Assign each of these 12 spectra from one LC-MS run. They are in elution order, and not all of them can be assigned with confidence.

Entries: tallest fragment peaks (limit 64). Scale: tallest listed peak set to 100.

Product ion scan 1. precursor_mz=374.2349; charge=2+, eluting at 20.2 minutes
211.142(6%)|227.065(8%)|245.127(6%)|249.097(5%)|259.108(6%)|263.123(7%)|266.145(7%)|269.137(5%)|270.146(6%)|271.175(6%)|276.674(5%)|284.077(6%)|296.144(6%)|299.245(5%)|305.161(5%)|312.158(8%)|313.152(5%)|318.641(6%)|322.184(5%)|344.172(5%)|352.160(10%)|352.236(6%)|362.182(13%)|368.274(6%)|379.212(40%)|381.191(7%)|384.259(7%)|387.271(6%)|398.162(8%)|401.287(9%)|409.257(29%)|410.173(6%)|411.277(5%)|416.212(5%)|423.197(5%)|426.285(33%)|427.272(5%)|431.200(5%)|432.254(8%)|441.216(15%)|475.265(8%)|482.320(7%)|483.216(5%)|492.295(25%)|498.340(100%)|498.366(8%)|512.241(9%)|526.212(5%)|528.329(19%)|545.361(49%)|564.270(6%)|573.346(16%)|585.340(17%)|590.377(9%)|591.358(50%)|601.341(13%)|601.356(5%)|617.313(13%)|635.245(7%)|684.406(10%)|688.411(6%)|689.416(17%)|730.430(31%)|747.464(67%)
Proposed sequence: unidentified

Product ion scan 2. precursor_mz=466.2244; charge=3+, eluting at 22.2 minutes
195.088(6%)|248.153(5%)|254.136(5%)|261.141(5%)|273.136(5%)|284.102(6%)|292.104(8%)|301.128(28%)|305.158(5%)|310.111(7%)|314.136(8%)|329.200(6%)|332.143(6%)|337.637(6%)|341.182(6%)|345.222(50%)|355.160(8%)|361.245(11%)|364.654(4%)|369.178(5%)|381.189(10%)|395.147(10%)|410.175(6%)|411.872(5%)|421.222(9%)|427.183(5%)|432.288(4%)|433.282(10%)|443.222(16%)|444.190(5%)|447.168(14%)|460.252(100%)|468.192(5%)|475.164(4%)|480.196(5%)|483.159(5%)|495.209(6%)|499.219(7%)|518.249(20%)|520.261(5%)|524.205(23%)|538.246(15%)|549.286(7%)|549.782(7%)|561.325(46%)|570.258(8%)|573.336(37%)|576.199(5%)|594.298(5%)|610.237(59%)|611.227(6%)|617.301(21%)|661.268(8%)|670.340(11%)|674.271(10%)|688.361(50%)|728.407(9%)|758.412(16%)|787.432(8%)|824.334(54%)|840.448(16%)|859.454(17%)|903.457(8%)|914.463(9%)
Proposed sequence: not identified

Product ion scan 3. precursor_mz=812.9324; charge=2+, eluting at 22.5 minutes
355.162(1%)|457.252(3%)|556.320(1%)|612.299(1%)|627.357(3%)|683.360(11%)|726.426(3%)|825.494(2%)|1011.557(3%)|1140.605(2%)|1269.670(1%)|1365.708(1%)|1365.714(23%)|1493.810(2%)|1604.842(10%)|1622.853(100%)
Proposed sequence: none found
Some peaks fit a peptide that may have been co-isolated: EKPQEGEVVAVGPGAR/2 at m/z 811.93, with y5 at 457.252, y6 at 556.320, b5 at 612.299, y7 at 627.357, y8 at 726.426, y9 at 825.494, y11 at 1011.557, y12 at 1140.605, y14 at 1365.714, y15 at 1493.810

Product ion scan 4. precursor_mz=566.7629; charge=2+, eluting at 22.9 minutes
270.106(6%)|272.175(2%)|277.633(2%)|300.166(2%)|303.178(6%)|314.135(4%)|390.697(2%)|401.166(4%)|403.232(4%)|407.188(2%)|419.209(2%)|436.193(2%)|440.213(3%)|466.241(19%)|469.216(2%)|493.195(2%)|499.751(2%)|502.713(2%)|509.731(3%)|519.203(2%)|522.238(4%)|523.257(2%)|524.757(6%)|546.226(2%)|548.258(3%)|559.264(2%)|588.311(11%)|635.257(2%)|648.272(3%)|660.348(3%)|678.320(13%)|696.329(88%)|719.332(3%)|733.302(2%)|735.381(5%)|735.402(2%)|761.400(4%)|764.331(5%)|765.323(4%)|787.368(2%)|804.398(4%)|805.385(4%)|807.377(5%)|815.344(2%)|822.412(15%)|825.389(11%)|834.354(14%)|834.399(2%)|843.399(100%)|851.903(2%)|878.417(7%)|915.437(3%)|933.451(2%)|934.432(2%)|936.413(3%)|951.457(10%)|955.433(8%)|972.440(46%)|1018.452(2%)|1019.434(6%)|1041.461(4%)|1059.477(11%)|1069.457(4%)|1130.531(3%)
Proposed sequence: unknown
Some peaks fit a peptide that may have been co-isolated: ASEFETYGAR/2 at m/z 565.76, with y3 at 303.178, y4 at 466.241, y6 at 696.329, y7 at 843.399, y8 at 972.440, y9 at 1059.477

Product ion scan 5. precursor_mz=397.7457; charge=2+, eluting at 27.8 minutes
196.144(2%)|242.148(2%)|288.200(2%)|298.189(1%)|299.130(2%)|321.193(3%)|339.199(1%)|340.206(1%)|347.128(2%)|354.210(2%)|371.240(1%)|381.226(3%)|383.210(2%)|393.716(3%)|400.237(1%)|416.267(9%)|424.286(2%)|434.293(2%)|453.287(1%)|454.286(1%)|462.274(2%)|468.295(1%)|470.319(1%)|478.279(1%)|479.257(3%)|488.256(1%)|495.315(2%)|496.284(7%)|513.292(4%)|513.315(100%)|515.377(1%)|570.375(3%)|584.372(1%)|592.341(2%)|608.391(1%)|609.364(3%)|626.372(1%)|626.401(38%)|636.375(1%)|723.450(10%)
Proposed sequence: APLPQLR
Assignment confidence: probable, 90%
PTMs: none | Chemical formula: C36H63N11O9 | Calculated mass: 793.4810 Da | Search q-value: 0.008
What each peak is: y2 at 288.200, y3 at 416.267, y4 at 513.315, y5 at 626.401, y6 at 723.450, y4-NH3 at 496.284, y5-NH3 at 609.364, QL internal at 242.148

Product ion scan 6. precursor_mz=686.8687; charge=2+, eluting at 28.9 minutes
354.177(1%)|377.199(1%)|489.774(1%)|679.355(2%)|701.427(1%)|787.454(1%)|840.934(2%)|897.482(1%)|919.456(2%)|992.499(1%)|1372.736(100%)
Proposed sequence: RDVSGAPLTVAMR
Assignment confidence: likely, 80%
Other candidates: other [unlikely, 20%]
What each peak is: y3 at 377.199, y7 at 787.454, b9 at 897.482, b3-NH3 at 354.177, b10-H2O++ at 489.774, parent at 1372.736

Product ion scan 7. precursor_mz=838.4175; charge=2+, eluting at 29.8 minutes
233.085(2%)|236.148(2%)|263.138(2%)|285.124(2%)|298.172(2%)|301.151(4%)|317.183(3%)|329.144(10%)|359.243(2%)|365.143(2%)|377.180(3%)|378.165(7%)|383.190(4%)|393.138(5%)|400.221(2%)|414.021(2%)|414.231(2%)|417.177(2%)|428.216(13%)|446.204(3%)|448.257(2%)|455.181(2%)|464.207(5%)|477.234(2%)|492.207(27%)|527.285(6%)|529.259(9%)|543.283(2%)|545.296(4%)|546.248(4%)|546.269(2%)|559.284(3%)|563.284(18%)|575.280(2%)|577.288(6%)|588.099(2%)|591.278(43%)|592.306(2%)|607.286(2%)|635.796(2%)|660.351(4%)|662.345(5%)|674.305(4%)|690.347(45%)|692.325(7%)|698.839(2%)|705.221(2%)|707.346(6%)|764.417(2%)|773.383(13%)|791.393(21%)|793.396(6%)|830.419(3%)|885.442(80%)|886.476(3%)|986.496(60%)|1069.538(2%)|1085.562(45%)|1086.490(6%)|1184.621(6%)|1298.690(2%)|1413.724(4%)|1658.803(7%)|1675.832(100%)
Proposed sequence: unassigned

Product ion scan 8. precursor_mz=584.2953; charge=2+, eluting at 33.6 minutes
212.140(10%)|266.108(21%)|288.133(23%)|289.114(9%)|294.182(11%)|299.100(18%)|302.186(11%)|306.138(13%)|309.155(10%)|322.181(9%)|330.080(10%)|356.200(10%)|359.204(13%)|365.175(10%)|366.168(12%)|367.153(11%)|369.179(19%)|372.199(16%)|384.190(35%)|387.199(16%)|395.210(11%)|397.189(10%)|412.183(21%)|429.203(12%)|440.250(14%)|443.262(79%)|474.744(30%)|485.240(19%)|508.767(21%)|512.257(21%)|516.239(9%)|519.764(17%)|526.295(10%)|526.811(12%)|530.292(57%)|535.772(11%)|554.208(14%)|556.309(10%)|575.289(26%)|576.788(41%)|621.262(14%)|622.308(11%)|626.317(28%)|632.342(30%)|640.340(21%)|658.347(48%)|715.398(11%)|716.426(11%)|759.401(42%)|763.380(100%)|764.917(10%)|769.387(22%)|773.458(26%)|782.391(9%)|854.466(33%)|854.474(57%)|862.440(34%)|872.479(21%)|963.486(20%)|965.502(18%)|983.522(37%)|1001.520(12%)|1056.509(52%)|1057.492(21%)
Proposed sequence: not identified

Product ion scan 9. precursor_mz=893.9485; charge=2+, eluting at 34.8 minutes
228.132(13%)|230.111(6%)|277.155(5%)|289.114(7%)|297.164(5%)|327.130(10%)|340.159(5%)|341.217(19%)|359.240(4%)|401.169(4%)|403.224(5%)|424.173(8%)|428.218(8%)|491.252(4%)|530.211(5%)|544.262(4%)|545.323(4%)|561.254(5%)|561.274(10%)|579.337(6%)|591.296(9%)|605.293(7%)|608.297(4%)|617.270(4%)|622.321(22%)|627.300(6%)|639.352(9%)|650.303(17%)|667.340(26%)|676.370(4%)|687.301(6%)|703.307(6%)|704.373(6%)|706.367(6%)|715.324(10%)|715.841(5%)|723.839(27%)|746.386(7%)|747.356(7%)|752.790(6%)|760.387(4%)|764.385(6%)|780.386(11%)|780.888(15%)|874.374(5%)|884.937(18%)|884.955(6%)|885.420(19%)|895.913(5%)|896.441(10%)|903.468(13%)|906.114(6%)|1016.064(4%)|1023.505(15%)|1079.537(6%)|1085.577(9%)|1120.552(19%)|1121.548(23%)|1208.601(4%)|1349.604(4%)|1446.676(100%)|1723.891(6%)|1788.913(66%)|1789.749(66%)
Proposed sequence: no reliable match

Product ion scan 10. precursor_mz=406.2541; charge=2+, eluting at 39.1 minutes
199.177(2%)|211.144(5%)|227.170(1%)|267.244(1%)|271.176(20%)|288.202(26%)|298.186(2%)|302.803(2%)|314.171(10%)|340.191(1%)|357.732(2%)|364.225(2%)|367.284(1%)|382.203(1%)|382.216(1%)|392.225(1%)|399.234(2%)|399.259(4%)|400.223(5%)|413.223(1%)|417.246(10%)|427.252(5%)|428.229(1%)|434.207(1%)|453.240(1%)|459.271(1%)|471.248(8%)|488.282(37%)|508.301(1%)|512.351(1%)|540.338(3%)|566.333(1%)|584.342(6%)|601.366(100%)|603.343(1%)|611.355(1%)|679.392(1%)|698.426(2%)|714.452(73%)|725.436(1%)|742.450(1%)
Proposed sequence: PLIEALR
Assignment confidence: possible, 60%
Other candidates: other [possible, 40%]
What each peak is: y2 at 288.202, y4 at 488.282, y5 at 601.366, y6 at 714.452, y6++ at 357.732, b2 at 211.144, y2-NH3 at 271.176, y5-NH3 at 584.342, IEA internal at 314.171, LIEA internal at 427.252

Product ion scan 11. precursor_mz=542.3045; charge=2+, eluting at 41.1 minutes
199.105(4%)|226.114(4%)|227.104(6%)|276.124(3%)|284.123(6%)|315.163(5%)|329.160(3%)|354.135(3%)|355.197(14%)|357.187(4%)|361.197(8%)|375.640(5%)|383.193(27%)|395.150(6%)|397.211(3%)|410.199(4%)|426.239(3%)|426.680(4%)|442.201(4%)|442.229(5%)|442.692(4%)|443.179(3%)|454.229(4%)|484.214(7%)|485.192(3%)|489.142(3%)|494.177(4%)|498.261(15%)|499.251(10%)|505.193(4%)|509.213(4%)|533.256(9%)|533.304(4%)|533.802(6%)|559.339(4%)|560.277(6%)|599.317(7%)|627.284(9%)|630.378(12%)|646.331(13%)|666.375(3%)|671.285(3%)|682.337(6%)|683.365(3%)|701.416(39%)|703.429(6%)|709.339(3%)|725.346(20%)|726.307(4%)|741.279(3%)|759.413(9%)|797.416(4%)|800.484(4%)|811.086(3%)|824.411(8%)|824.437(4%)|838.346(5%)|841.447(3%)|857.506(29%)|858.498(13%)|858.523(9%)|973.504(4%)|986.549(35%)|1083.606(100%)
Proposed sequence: unassigned

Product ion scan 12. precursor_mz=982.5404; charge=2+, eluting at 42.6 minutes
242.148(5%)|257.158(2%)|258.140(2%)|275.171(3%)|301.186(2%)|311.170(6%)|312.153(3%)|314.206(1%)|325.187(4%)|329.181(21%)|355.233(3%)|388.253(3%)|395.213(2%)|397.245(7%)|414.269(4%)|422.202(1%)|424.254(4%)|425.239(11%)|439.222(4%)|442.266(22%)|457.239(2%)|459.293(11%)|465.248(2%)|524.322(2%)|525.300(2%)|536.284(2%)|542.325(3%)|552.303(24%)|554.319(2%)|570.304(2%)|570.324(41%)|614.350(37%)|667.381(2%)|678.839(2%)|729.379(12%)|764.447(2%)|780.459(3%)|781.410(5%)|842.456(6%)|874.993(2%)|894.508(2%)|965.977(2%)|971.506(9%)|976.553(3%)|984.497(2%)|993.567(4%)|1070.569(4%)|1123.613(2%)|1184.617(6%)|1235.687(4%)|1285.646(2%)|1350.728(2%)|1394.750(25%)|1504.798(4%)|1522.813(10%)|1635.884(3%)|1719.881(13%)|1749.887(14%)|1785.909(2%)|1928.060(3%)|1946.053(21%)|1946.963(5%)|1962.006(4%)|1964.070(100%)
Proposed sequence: no confident match

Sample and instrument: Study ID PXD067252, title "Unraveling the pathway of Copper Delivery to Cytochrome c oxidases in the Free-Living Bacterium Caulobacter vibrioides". Organism of origin: Caulobacter vibrioides NA1000. Conditions of this sample: strain: NA1000; material: whole cells. Protein cleavage by trypsin. Data were collected on timsTOF Pro.